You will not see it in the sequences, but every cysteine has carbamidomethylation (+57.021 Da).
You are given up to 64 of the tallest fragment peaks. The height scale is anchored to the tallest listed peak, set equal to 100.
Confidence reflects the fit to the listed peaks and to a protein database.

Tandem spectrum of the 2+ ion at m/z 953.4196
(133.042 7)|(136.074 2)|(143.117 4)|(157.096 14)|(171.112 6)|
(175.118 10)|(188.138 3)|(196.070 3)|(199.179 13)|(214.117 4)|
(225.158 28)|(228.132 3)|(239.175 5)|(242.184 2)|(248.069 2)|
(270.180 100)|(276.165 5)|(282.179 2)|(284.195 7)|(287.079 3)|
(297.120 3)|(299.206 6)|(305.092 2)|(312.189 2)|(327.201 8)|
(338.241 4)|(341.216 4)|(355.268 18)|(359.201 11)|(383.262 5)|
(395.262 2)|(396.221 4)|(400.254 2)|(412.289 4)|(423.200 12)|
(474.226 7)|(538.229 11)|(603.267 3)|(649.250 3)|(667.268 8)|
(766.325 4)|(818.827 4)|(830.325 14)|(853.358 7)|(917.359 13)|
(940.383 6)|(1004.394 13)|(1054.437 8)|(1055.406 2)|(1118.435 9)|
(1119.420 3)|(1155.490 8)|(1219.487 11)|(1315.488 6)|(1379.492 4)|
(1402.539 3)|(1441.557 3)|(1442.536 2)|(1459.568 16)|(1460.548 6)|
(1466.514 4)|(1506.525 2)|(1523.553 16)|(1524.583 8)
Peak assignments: 270.180 -> b3+ | 355.268 -> a4+ | 1523.553 -> y13+ | 1459.568 -> y13-CH4SO+ | 157.096 -> b2+ | 830.325 -> y6+ | 1004.394 -> y8+ | 917.359 -> y7+ | 423.200 -> y3+ | 359.201 -> y3-CH4SO+ | 1219.487 -> y10+ | 538.229 -> y4+ | 175.118 -> y1+ | 1118.435 -> y9+ | 1054.437 -> y9-CH4SO+ | 667.268 -> y5+ | 1155.490 -> y10-CH4SO+ | 284.195 -> int. GLI | 853.358 -> y7-CH4SO+ | 133.042 -> immonium C(cam) | 474.226 -> y4-CH4SO+ | 171.112 -> int. GL | 276.165 -> y2+ | 383.262 -> b4+ | 818.827 -> y14++ | 341.216 -> int. GLIG | 143.117 -> int. GL-CO | 1402.539 -> y12-CH4SO+ | 603.267 -> y5-CH4SO+ | 287.079 -> int. GSC-H2O | 242.184 -> a3+ | 305.092 -> int. GSC | 1506.525 -> y13-NH3+ | 248.069 -> int. SC | 136.074 -> immonium Y
Top candidate: VGLIGSCTNSSYEDM[Oxidation]TR
Posterior probability: 99%
Modified residues: oxidation on M15
Elemental formula: C76H124N22O31S2
Mass error: +0.1 ppm
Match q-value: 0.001
Precursor neutral mass: 1904.825 Da
Residues whose order the peaks leave open: V1-G2, G5-C7

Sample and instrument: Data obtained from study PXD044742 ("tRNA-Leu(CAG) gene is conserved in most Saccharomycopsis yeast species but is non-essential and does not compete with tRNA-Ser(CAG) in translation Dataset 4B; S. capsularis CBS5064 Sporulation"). Sampled organism(s): Saccharomycopsis capsularis. Recorded for this sample: strain: CBS 5064; material: cells; treatment: sporulation conditions; medium: YM agar; time: 24 days at 25 °C. The peptides result from digestion with trypsin. Source instrument: Q Exactive. Multiply charged fragments may be listed at their singly charged m/z, since the data were charge-deconvoluted.